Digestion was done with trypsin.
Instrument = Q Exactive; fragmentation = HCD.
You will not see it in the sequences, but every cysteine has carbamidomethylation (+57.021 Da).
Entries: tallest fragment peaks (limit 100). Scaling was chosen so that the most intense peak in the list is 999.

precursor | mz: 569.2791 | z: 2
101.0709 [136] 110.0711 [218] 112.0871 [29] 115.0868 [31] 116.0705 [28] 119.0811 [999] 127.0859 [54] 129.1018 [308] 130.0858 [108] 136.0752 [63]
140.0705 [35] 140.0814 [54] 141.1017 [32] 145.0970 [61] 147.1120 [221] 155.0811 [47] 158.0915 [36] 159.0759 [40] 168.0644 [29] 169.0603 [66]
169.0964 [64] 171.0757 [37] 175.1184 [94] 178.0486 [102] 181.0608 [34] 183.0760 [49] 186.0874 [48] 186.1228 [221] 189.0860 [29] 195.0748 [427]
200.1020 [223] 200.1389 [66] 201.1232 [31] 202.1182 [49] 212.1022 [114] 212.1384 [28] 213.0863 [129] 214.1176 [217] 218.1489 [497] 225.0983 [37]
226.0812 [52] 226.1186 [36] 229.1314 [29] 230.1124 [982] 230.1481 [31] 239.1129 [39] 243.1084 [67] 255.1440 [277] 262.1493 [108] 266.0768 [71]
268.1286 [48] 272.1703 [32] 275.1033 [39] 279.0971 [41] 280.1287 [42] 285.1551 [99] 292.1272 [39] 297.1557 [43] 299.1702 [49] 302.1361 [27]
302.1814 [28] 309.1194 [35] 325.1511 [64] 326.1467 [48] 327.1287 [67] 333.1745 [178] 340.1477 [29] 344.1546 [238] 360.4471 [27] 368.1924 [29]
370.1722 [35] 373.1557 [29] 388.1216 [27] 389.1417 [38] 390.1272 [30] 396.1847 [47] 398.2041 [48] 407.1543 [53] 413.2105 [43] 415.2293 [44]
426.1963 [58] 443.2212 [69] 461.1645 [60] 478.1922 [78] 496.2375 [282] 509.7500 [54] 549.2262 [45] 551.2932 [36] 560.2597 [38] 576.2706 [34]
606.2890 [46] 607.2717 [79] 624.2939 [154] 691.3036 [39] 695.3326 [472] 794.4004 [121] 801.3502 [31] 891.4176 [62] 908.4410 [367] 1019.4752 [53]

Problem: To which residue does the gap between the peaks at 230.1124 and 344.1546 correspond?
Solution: The gap comes to 114.0422. The residue that fits is asparagine (N), residue mass 114.0429.

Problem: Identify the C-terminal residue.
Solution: K, lysine.

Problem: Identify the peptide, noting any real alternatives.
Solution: TQNVAQYDAK
How sure: 99%
Other contenders: n/a

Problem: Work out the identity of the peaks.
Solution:
  230.1124 b2
  218.1489 y2
  695.3326 y6
  908.4410 y8
  129.1018 y1-18
  496.2375 y4
  344.1546 b3
  200.1020 internal AQ
  147.1120 y1
  186.1228 internal NV-28
  214.1176 internal NV
  333.1745 y3
  624.2939 y5
  101.0709 immonium Q
  213.0863 b2-17
  794.4004 y7
  212.1022 b2-18
  130.0858 y1-17
  285.1551 internal NVA
  607.2717 y5-17
  478.1922 internal AQYD
  443.2212 b4
  243.1084 internal QN
  327.1287 b3-17
  200.1389 y2-18
  136.0752 immonium Y
  891.4176 y8-17
  426.1963 b4-17
  509.7500 y9-18(2+)
  407.1543 internal QYD
  1019.4752 y9-17
  202.1182 a2
  299.1702 internal VAQ
  326.1467 b3-18
  606.2890 y5-18
  415.2293 a4
  413.2105 internal QNVA
  279.0971 internal YD
  292.1272 internal QY
  201.1232 y2-17

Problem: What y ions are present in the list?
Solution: y1, y2, y3, y4, y5, y6, y7 and y8.

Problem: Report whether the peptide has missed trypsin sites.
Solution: Zero.

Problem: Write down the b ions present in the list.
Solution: b2, b3 and b4.